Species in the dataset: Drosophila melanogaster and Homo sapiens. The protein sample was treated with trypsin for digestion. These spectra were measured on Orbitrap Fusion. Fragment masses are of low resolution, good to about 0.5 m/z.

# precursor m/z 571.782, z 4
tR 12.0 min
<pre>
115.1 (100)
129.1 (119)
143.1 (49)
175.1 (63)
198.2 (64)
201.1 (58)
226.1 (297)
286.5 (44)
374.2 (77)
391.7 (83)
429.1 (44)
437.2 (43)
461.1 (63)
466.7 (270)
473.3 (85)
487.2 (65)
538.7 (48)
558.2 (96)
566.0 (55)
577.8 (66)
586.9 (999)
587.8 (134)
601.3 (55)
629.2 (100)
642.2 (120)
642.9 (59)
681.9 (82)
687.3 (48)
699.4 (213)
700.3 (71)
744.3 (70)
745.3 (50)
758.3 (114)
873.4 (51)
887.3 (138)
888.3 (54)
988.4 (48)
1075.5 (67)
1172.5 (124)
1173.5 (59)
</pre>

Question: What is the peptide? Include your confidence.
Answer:
* SKEAAAAEEPQPSDEGDVVAKR (prob. 0.99)

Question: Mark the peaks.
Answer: 175.1 (y1), 198.2 (b2-H2O), 286.5 (y5++), 374.2 (y3), 391.7 (y11+++), 437.2 (y8++), 466.7 (y13+++), 473.3 (y4), 487.2 (b5), 558.2 (b6), 577.8 (y11-H2O++), 586.9 (y11++), 601.3 (a7), 629.2 (b7), 687.3 (y6), 699.4 (y13++), 744.3 (y7), 758.3 (b8), 873.4 (y8), 887.3 (b9), 888.3 (b9 M+1), 988.4 (y9), 1075.5 (y10), 1172.5 (y11), 1173.5 (y11 M+1)

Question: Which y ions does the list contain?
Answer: y1, y3, y4, y5, y6, y7, y8, y9, y10, y11 and y13.